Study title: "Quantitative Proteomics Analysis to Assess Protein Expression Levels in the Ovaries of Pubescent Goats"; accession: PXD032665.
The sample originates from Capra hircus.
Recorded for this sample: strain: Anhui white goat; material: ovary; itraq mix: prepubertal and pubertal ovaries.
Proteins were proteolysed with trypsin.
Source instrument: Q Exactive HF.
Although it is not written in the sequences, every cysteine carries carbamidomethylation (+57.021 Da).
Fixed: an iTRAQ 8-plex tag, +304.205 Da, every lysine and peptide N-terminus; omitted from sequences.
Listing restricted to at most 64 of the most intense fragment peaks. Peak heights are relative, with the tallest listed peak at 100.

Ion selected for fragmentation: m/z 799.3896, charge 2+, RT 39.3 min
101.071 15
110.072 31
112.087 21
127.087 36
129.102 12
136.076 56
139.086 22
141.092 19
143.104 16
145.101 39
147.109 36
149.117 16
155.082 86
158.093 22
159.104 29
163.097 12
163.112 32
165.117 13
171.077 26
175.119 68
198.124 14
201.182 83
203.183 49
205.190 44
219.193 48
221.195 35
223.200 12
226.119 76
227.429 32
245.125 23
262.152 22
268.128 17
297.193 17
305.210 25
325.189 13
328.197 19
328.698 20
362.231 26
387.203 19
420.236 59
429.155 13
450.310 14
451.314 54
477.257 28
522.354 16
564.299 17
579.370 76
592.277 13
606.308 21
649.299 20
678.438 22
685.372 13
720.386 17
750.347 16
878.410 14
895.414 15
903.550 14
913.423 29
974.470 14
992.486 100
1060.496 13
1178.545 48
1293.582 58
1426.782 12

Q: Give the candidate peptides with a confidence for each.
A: DADGSYFLYSR
ID confidence: confident, 99%

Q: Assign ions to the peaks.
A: {"175.12": "y1", "262.15": "y2", "685.37": "y5", "992.49": "y8", "1178.55": "y10", "420.24": "b1", "606.31": "b3", "750.35": "b5", "913.42": "b6", "1060.50": "b7", "158.09": "y1-NH3", "245.13": "y2-NH3", "974.47": "y8-H2O", "895.41": "b6-H2O", "112.09": "R-NH3 immonium", "136.08": "Y immonium"}